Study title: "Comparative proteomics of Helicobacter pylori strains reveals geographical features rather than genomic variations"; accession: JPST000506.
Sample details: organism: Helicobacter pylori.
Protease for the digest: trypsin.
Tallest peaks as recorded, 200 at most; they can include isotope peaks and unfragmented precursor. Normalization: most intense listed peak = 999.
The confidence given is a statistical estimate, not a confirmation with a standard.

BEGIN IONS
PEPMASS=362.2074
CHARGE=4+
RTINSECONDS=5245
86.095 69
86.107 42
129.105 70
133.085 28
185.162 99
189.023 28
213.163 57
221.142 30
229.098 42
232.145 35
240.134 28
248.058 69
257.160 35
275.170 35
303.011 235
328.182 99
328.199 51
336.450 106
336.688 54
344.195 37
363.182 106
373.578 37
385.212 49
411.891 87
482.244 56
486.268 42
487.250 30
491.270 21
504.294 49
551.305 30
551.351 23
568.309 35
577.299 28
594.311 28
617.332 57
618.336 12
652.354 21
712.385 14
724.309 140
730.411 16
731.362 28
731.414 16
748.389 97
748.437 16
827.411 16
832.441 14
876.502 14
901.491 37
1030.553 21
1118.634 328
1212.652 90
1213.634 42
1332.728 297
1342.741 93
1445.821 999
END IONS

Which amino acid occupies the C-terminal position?
Lysine (K)

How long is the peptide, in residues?
Residue count: 12.

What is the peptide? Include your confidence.
LVDNKKPFTQQK 98%

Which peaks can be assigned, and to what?
86.095 (L/I immonium), 185.162 (a2), 213.163 (b2), 257.160 (y2-H2O), 275.170 (y2), 328.182 (b3), 411.891 (y10^3), 486.268 (y4-H2O), 487.250 (y4-NH3), 551.305 (y9-NH3^2), 617.332 (y10^2), 731.362 (y6-NH3), 748.389 (y6), 876.502 (y7), 1118.634 (y9), 1332.728 (y11), 1445.821 (precursor)